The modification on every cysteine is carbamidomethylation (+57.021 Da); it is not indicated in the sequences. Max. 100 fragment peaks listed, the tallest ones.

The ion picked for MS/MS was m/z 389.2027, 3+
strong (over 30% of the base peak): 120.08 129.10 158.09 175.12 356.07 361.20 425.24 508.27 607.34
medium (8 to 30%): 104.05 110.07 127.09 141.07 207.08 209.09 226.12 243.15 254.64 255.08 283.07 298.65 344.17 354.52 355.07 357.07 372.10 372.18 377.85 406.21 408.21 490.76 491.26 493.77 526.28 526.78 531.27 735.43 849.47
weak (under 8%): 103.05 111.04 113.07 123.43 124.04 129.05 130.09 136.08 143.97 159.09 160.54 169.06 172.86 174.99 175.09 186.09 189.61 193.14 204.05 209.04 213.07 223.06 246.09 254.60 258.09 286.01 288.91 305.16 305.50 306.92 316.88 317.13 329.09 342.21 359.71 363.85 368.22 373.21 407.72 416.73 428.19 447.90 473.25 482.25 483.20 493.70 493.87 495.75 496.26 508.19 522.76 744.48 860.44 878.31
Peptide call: NAMNKVFWR
Confidence: firm, 99%
Modified residues: none; Elemental formula: C53H80N16O12S; Theoretical neutral mass: 1164.5862 Da; Explained intensity: 50%; From protein: Delta(3,5)-Delta(2,4)-dienoyl-CoA isomerase, mitochondrial (ECH1, Q13011); Residues: 79-87; Protein's organism: Homo sapiens; Neutral mass: 1164.586 Da
What each peak is:
104.05  imm M
120.08  imm F
158.09  a2+
159.09  imm W
169.06  b2-NH3+
175.12  y1+
186.09  b2+
243.15  internal NK
246.09  internal MN
254.64  y3++
317.13  b3+
342.21  internal NKV
344.17  y2-NH3+
359.71  y5-NH3++
361.20  y2+
368.22  y5++
416.73  y6-NH3++
425.24  y6++
482.25  y7-NH3++
490.76  y7++
508.27  y3+
526.28  y8++
607.34  y4+
735.43  y5+
849.47  y6+

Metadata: The sample was sourced from Homo sapiens. The study asks which proteins released by acute myeloid leukemia blasts, either as soluble secreted factors or in extracellular vesicles such as exosomes, might mediate apoptosis resistance as measured by the Anti-Apoptotic Index. This part holds 10 runs in two series (A and B, five each). Recorded for this sample: clinical group: acute myeloid leukemia; method: Q Exactive LC-MS/MS. Proteolysis was carried out with trypsin. Fragmentation: HCD.